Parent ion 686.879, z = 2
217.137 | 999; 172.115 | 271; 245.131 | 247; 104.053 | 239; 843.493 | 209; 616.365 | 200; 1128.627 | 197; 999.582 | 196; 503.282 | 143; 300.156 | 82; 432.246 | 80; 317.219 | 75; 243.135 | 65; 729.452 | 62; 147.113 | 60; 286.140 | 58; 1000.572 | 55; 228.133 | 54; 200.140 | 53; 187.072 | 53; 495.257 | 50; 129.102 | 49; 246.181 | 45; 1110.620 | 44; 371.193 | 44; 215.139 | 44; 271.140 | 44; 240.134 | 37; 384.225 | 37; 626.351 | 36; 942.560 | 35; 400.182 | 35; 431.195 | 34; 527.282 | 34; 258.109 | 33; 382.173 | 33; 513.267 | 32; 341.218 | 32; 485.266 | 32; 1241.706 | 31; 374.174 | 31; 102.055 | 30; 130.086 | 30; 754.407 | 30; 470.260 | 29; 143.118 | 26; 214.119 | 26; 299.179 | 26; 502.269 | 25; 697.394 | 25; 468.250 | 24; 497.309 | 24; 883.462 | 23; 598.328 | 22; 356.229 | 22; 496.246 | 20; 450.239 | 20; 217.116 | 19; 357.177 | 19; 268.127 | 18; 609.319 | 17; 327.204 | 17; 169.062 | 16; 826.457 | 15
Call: MLEGVNILADAVK
Est. probability: 0.99
Formula: C60H105N15O19S; Intensity explained: 81%; Backbone bonds with an ion: 12 of 12; Source protein: Chaperonin GroEL (groL, A0ABD4KMS5)
Ion assignments:
147.113,y1
246.181,y2
317.219,y3
432.246,y4
503.282,y5
616.365,y6
729.452,y7
843.493,y8
942.560,y9
999.582,y10
1128.627,y11
1241.706,y12
245.131,b2
374.174,b3
431.195,b4
129.102,y1-H2O
130.086,y1-NH3
485.266,y5-H2O
1110.620,y11-H2O
217.137,a2
169.062,int. EG-H2O
187.072,int. EG
200.140,int. NI-CO
214.119,int. VN
215.139,int. LE-CO
228.133,int. NI
243.135,int. LE
258.109,int. ADA
268.127,int. EGV-H2O
271.140,int. GVN
286.140,int. EGV
300.156,int. LEG
327.204,int. VNI
341.218,int. NIL
357.177,int. ADAV
371.193,int. LADA
384.225,int. GVNI
400.182,int. EGVN
102.055,imm E
104.053,imm M

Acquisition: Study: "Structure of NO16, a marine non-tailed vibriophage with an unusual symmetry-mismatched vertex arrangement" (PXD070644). Species in the dataset: Vibrio anguillarum and Elsinorevirus NO16. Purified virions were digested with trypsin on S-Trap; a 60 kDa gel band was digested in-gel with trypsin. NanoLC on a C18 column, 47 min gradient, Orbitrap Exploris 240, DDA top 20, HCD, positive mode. Sample details: material: SDS-PAGE gel band (60 kDa) of purified phage preparation; extract: in-gel trypsin digestion. Cleaved with trypsin. Setup: Orbitrap Exploris 240, HCD.